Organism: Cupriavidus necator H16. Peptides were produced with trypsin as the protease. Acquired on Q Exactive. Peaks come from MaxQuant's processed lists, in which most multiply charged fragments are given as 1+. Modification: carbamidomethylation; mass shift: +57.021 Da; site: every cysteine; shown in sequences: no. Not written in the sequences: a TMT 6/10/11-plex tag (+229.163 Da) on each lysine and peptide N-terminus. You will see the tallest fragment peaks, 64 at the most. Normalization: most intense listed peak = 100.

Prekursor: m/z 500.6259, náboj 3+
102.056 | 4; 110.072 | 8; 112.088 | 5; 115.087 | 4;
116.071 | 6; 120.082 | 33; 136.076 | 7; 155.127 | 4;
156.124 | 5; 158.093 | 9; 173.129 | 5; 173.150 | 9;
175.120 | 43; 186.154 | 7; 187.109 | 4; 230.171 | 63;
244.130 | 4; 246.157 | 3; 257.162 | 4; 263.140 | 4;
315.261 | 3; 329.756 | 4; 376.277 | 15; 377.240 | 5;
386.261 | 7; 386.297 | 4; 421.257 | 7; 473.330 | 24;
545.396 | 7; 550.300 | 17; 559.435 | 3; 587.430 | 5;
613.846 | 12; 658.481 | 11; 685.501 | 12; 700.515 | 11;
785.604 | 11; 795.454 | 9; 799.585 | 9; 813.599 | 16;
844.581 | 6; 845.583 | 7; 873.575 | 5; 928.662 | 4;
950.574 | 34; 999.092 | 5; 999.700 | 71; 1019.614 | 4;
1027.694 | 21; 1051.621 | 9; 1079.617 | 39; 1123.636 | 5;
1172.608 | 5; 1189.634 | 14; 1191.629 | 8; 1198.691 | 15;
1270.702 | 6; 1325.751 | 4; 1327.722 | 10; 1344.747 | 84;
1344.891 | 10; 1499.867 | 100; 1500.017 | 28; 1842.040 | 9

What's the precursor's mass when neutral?
1498.856 Da, which is the difference m/z − 1.00728 multiplied by 3.

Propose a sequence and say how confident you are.
FKTDEFVR, probability 98%

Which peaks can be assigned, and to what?
1499.867: precursor
230.171: intact tag
175.120: y1
1079.617: b5
950.574: b4
120.082: imm. F
550.300: y4
613.846: b6++
1051.621: a5
158.093: y1-NH3
421.257: y3
377.240: b1
1123.636: y7
112.088: imm. R-NH3
102.056: imm. E
257.162: y2-NH3
1325.751: b7

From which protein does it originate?
Acetyl-CoA acetyltransferase (phaA, P14611), residues 214 to 221.

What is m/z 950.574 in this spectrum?
m/z 950.574 is labelled b4, which refers to the first 4 residues (FKTD), charge 1+.

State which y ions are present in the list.
y1, y3, y4 and y7.